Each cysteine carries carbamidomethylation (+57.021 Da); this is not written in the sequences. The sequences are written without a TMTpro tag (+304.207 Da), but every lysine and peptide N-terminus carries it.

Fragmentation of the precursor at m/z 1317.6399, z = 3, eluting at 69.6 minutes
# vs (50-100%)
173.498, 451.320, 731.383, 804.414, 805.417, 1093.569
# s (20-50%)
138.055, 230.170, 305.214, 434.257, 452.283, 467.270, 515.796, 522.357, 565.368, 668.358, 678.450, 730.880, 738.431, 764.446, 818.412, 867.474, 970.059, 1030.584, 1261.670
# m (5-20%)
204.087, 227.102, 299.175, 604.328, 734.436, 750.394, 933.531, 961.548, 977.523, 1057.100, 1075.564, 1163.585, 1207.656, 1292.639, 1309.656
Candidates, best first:
#1 ESAGTLNGEEM(ox)LFQTESSQGEGAALPEESEAK | 90%
Calculated mass: 3949.8872 Da
Share of listed intensity explained: 33%
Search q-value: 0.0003
Neutral mass: 3949.898 Da
Interpreted peaks:
305.214  cleaved tag
434.257  b1
451.320  y1
522.357  y2
738.431  y4
750.394  b5
867.474  y5
977.523  b7
1075.564  y7-H2O
1093.569  y7
1163.585  b9
1292.639  b10

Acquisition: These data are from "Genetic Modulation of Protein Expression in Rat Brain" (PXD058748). Species: Rattus norvegicus. Experimental condition: material: whole brain. Cleavage enzyme: trypsin. These are HCD spectra acquired on Orbitrap Fusion.